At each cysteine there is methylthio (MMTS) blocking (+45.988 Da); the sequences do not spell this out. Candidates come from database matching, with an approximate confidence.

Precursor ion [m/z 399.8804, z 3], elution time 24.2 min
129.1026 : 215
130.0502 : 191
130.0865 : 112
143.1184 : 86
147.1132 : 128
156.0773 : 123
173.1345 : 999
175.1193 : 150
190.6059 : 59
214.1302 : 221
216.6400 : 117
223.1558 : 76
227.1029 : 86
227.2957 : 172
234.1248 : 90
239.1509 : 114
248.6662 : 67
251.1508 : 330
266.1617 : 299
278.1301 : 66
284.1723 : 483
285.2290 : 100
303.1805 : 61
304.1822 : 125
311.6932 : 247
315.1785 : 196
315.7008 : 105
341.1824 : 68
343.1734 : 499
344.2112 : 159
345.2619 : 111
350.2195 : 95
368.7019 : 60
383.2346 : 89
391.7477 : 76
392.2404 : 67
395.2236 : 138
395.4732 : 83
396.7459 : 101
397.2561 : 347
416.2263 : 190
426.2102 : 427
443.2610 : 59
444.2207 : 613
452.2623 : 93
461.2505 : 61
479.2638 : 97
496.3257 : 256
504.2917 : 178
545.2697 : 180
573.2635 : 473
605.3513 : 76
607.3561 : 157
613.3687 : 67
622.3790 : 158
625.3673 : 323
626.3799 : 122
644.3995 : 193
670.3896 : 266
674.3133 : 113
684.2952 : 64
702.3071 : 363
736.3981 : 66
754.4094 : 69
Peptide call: RGETEEVLHK (0.99)
Mods: none
Monoisotopic mass: 1196.6149 Da
Error: +3.7 ppm
Share of listed intensity explained: 58%
Bond coverage: 8 of 9
Precursor neutral mass: 1196.619 Da
Stretches of unproven order: R1-G2
Peak labels: 444.2207 b4 | 343.1734 b3 | 284.1723 y2 | 573.2635 b5 | 426.2102 b4-H2O | 702.3071 b6 | 397.2561 y3 | 251.1508 internal LH | 625.3673 y5 | 266.1617 y2-H2O | 496.3257 y4 | 214.1302 b2 | 129.1026 y1-H2O | 315.1785 a3 | 416.2263 a4 | 545.2697 a5 | 607.3561 y5-H2O | 147.1132 y1 | 304.1822 y5-H2O^2 | 674.3133 a6 | 130.0865 y1-NH3 | 479.2638 internal EVLH | 350.2195 internal VLH | 223.1558 internal LH-CO | 754.4094 y6 | 248.6662 y4^2 | 278.1301 b5-H2O^2 | 736.3981 y6-H2O | 684.2952 b6-H2O | 368.7019 y6-H2O^2

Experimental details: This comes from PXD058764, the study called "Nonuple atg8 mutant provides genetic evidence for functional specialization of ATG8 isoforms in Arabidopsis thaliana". Sample from Arabidopsis thaliana. The sample: strain: Col-0; material: seedlings, 7-day-old; extract: streptavidin pull-down of biotinylated proteins, on-bead trypsin digest. Peptides were produced with trypsin as the protease. Tandem mass spectra were obtained on Orbitrap Exploris 480 by means of HCD fragmentation.